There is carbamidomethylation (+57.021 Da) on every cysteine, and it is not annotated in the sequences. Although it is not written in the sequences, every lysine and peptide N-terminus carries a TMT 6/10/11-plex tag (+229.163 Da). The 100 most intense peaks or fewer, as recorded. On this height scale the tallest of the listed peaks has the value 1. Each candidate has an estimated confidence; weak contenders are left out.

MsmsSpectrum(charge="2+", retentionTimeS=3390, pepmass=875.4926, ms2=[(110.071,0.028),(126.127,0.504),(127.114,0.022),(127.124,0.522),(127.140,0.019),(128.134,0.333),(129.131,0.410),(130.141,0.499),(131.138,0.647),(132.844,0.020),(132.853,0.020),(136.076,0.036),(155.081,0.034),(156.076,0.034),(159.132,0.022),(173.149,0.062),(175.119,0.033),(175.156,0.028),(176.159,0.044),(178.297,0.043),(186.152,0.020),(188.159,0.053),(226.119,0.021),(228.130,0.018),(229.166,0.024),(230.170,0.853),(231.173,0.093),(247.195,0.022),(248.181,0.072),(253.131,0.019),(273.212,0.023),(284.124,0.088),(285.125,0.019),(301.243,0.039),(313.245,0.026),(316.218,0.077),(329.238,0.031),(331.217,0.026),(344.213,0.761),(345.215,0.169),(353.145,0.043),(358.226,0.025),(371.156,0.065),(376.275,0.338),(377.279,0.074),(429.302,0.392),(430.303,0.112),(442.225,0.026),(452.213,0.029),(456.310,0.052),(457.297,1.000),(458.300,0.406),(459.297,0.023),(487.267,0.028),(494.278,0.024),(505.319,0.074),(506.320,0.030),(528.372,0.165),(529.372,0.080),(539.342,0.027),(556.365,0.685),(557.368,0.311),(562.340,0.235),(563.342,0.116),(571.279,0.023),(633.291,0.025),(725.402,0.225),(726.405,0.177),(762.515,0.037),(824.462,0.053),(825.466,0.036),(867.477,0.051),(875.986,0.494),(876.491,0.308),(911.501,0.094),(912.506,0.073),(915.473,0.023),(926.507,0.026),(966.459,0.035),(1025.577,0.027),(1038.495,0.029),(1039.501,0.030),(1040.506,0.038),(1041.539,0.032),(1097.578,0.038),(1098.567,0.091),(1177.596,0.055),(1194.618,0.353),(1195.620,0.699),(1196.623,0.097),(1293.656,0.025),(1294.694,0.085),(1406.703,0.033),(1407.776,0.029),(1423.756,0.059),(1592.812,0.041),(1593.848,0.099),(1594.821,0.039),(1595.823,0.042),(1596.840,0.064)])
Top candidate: NLVPGESVYGEK
Conf.: 0.99
Modifications: only the fixed ones
Formula: C73[13C]8H130N16[15N]2O24
Monoisotopic mass: 1748.9714 Da
Error: -0.5 ppm
Explained intensity: 74%
Bonds covered: 9 of 11
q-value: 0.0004
Precursor neutral mass: 1748.971 Da
Order not shown by the fragments: P4-E6
Matched peaks: b2 = 457.297; tag ion = 230.170; b1 = 344.213; b3 = 556.365; reporter ion = 131.138; reporter ion = 127.124; reporter ion = 126.127; reporter ion = 130.141; reporter ion = 129.131; b2 iso1 = 458.300; a2 = 429.302; y9 = 1194.618; y1 = 376.275; reporter ion = 128.134; b3 iso1 = 557.368; y3 = 562.340; y4 = 725.402; y4 iso1 = 726.405; b1 iso1 = 345.215; a3 = 528.372; y3 iso1 = 563.342; a2 iso1 = 430.303; y6 = 911.501; tag ion iso1 = 231.173; internal PGE = 284.124; a3 iso1 = 529.372; a1 = 316.218; y1 iso1 = 377.279; y2 = 505.319; y6 iso1 = 912.506; internal PGES = 371.156; y9-NH3 = 1177.596; immonium Y = 136.076; internal PG = 155.081; y2 iso1 = 506.320; b3-NH3 = 539.342; b8 = 1025.577; b7 = 926.507; internal PGESVY = 633.291; internal PGE iso1 = 285.125; reporter ion = 127.140

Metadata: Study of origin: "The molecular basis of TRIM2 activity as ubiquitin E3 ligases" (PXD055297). Organisms in this study: Homo sapiens and Mus musculus. The sample: method: TMT isobaric labelling, high pH reversed-phase fractionation, nanoLC-MS/MS DDA; fraction: fraction 11. The protease here was trypsin. Precursor fragmentation: HCD.